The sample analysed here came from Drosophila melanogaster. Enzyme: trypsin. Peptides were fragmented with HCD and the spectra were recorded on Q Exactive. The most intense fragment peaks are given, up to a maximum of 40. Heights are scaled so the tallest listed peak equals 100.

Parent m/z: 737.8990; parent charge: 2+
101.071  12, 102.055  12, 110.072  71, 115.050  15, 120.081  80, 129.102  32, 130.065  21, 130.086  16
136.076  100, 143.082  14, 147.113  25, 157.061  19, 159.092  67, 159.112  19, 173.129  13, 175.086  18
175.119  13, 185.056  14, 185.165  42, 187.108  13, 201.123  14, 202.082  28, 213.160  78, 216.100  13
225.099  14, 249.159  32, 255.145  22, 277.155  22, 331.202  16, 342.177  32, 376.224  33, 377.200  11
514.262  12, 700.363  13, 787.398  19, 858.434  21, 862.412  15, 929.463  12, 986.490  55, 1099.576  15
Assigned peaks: 255.145 (y2 +HV) | 342.177 (y3 +S) | 700.363 (y7) | 787.398 (y8 +S) | 858.434 (y9 +A) | 929.463 (y10 +A) | 986.490 (y11 +G) | 1099.576 (y12 +L) | 213.160 (b2 +VL) | 376.224 (b3 +Y) | 185.165 (a2) | 143.082 (internal AA) | 159.112 (internal VS-CO) | 173.129 (internal TV-CO) | 187.108 (internal VS) | 201.123 (internal TV) | 216.100 (internal ASG) | 225.099 (internal SH) | 249.159 (internal LY-CO) | 277.155 (internal LY) | 110.072 (Imm-H) | 136.076 (Imm-Y)
Interpretation: VLYLGAASGTTVSHV (prob. 0.99)
Mods: none
Molecular formula: C66H107N17O21
Theoretical neutral mass: 1473.7827 Da
Precursor error: +0.5 ppm
Matched intensity: 61%
Bond coverage: 9 of 14
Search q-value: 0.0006
From protein: rRNA 2'-O-methyltransferase fibrillarin (Fib, Q9W1V3)
Termini: one end was not made by the enzyme
Order taken from the database: V1-L2, G9-V12, H14-V15